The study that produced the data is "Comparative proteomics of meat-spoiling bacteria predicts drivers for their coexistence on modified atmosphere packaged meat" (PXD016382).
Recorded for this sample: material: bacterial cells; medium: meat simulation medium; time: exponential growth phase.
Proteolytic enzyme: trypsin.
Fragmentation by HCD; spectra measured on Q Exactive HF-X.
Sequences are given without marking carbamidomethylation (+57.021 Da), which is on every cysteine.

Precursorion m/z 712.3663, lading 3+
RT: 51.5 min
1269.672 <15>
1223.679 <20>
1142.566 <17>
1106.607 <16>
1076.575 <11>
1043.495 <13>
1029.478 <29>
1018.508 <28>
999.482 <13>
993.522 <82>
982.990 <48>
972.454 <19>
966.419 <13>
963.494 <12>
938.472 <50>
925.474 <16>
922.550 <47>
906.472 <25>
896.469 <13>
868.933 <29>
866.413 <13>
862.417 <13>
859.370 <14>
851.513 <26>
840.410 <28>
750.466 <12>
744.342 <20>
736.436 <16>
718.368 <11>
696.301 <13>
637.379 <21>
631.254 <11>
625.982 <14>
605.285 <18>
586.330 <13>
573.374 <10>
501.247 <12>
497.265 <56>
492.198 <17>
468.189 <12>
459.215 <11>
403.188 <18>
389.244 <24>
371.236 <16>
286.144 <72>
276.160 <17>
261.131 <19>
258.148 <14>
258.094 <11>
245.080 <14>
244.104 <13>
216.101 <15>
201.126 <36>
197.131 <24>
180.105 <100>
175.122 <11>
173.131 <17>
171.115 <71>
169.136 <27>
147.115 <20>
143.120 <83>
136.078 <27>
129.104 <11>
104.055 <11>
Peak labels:
ion	m/z
y1 +K	147.115
y2 +E	276.160
y3 +I	389.244
y5 +AI	573.374
y6 +Y	736.436
y7 +C	896.469
y8 +P	993.522
y8^2	497.265
y9 +L	1106.607
y10 +Y	1269.672
y15^2	868.933
y16^2 +I	925.474
y17^2 +D	982.990
y18^2 +A	1018.508
b2 +VA	171.115
b3 +D	286.144
b9	866.413
b10 +Y	1029.478
b11 +L	1142.566
y1-H2O	129.104
y3-H2O	371.236
a2	143.120
a3	258.148
PC internal	258.094
PCYA internal	492.198
PCYAI internal	605.285
PCYAII internal	718.368
immonium Y	136.078
Proposed sequence: VADIGSDHAYLPCYAIIEK (very high, 99%)
Elemental formula: C96H147N23O30S; Theoretical neutral mass: 2134.0405 Da; Bonds covered: 13 of 18; Neutral mass: 2134.077 Da
Further peaks fit a co-eluting peptide: VTSDVATLSIVYR, charge 2, m/z 712.40; its peaks: y1 175.122, b2 201.126, b4 403.188, y5 637.379, y6 750.466, y7 851.513, y8 922.550, y11 1223.679